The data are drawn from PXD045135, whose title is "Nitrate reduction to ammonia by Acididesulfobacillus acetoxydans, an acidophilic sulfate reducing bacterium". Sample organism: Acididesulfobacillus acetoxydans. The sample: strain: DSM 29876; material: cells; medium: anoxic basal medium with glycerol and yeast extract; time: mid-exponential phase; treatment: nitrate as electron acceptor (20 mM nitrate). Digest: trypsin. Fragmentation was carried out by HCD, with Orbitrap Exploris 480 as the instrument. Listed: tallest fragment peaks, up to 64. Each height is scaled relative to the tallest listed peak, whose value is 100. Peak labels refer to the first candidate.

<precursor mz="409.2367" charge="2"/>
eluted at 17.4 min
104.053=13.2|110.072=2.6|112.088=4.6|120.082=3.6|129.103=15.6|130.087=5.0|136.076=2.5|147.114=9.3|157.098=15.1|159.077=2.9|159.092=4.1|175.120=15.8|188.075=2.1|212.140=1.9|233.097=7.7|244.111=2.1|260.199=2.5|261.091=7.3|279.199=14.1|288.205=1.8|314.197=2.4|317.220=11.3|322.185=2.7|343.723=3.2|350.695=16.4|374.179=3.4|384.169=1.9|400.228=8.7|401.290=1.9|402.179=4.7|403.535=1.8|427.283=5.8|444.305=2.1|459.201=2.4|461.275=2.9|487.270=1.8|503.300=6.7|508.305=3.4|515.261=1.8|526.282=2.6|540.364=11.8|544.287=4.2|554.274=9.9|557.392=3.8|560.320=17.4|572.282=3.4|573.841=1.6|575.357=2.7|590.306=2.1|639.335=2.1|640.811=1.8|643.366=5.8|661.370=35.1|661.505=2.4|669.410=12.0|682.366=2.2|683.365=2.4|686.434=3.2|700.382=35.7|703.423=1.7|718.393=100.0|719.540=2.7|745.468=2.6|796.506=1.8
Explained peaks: y1 (147.114), y2 (260.199), y3 (317.220), y4 (503.300), y5 (560.320), y6 (661.370), y7 (718.393), b2 (157.098), y1-NH3 (130.087), y6-H2O (643.366), y6-H2O^2+ (322.185), y7-H2O (700.382), y7-H2O^2+ (350.695), a2 (129.103), precursor-H2O^2+ (400.228), GT internal (159.077), GW internal (244.111), GTGW internal (402.179), imm. W (159.092)
Suggested sequence: VGTGWGIK, very high, 99%
Modifications: none | Molecular formula: C38H60N10O10 | Theoretical neutral mass: 816.4494 Da | Matched intensity: 61% | From protein: Sporulation protein YqfD (DEACI_1273, A0A8S0Y4Z4) | Location: 272-279 | Species: Acididesulfobacillus acetoxydans | Precursor neutral mass: 816.459 Da | Residues whose order the peaks leave open: none